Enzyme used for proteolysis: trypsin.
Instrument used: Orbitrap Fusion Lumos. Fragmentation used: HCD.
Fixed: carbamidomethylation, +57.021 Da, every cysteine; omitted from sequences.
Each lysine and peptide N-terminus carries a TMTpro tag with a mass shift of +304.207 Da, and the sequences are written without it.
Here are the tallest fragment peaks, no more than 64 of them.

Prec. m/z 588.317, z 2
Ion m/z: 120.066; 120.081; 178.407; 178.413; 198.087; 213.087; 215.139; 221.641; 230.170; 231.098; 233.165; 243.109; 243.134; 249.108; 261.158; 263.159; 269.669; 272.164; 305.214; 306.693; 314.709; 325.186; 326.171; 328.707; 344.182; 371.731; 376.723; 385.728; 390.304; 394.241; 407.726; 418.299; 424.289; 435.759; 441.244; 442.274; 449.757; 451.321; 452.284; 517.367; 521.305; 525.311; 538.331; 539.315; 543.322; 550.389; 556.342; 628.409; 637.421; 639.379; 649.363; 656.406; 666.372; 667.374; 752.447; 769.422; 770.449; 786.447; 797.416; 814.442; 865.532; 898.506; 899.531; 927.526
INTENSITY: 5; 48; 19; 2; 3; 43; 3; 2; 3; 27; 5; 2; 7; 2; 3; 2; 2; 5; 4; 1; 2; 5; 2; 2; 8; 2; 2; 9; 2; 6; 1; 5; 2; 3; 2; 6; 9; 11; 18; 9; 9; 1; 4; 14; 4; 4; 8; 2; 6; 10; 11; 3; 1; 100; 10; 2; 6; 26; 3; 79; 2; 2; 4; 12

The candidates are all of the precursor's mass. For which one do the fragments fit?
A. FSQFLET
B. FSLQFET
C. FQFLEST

A = FSQFLET.

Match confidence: 99%
Marked peaks:
* 667.37 = b3+
* 814.44 = b4+
* 120.08 = Imm-F
* 231.10 = y2-H2O+
* 786.45 = a4+
* 452.28 = b1+
* 539.32 = b2+
* 927.53 = b5+
* 649.36 = b3-H2O+
* 639.38 = a3+
* 521.31 = b2-H2O+
* 344.18 = y3-H2O+
* 243.13 = internal-LE
* 233.17 = internal-FL-CO
* 120.07 = y1+
* 305.21 = whole tag
* 899.53 = a5+
* 215.14 = internal-LE-CO
* 261.16 = internal-FL
* 797.42 = b4-NH3+
* 249.11 = y2+
* 424.29 = a1+